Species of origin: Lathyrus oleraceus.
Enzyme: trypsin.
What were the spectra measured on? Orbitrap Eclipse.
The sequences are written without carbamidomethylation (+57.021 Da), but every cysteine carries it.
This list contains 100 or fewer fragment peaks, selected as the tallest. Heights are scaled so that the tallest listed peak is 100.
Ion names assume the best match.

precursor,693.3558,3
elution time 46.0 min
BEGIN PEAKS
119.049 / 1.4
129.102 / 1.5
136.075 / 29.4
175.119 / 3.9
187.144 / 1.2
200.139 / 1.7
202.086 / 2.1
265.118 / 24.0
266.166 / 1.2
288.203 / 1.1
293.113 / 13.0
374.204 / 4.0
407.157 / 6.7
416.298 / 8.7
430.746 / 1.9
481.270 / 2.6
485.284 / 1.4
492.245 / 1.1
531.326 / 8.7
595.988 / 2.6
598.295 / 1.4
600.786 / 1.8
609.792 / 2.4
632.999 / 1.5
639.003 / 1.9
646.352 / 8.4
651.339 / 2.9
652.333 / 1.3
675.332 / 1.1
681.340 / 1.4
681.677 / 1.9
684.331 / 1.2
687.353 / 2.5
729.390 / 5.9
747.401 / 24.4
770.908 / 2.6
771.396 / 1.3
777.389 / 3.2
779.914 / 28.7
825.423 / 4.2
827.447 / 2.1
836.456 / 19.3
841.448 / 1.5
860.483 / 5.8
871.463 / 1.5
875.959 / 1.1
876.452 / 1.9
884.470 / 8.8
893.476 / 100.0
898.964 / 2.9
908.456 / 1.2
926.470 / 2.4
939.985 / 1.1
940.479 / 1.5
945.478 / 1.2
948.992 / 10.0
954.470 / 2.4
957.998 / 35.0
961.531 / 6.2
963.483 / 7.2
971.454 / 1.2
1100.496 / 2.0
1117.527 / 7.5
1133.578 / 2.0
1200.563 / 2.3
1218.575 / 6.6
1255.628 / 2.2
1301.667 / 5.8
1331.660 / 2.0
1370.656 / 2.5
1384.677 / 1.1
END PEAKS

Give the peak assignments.
175.119: y1 +R, 288.203: y2 +L, 416.298: y3 +K, 531.326: y4 +D, 266.166: y4^2, 646.352: y5 +D, 747.401: y6 +T, 374.204: y6^2, 860.483: y7 +L, 430.746: y7^2, 961.531: y8 +T, 481.270: y8^2, 1133.578: y10 +GD, 1301.667: y12 +PA, 651.339: y12^2, 729.390: y13^2 +R, 779.914: y14^2 +T, 836.456: y15^2 +L, 893.476: y16^2 +N, 595.988: y16^3, 957.998: y17^2 +E, 639.003: y17^3, 293.113: b2 +YE, 407.157: b3 +N, 777.389: b6 +LTR, 945.478: b8 +PA, 1117.527: b10 +GD, 1218.575: b11 +T, 609.792: b11^2, 1331.660: b12 +L, 200.139: y3-NH3^2, 770.908: y14-H2O^2, 771.396: y14-NH3^2, 827.447: y15-H2O^2, 884.470: y16-H2O^2, 948.992: y17-H2O^2, 1100.496: b10-NH3, 1200.563: b11-H2O, 600.786: b11-H2O^2, 265.118: a2, 687.353: precursor-H2O^3, 485.284: internal NLTR, 136.075: Y immonium

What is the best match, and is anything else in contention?
YENLTRPAGDTLTDDKLR
Conf.: very high, 99%